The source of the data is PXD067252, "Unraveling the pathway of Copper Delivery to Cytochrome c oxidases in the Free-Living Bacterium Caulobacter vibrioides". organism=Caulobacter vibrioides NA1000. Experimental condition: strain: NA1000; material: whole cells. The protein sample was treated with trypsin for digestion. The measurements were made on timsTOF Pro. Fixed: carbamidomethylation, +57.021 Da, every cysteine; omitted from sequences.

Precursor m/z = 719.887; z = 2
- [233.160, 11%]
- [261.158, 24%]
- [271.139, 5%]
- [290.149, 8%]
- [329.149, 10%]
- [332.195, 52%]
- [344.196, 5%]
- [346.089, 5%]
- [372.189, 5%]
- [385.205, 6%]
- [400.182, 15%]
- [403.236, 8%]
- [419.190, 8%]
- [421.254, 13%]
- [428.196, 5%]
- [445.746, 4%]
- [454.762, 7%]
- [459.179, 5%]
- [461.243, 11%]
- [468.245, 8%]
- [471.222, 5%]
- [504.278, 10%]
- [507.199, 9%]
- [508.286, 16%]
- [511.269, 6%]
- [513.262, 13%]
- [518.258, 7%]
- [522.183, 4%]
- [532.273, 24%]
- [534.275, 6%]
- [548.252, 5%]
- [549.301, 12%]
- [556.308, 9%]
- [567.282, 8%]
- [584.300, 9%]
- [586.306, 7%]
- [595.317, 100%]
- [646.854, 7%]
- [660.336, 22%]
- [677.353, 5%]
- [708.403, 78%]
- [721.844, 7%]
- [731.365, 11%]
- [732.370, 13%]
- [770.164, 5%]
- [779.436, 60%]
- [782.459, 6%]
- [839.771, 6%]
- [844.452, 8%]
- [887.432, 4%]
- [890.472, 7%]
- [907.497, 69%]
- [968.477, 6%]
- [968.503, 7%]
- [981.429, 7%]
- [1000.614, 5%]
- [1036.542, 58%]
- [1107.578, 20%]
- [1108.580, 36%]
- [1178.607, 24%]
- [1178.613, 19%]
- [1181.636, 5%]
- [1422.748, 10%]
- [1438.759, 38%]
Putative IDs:
1) FLAAEQAISSFVR (99%)
Matched intensity: 66%; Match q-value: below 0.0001; From protein: O-antigen membrane transport protein (CCNA_01224, A0A0H3C6T7); Organism: Caulobacter vibrioides; Observed mass: 1437.759 Da
Peaks accounted for: a2 at 233.16; b2 at 261.16; b3 at 332.20; LAAE internal at 385.21; AAEQ internal at 400.18; b4 at 403.24; y3 at 421.25; a5 at 504.28; y4 at 508.29; b5 at 532.27; y5 at 595.32; b6 at 660.34; y6 at 708.40; b7 at 731.37; y7 at 779.44; b8 at 844.45; y8-NH3 at 890.47; y8 at 907.50; y9 at 1036.54; y10 at 1107.58; y11 at 1178.61; p at 1438.76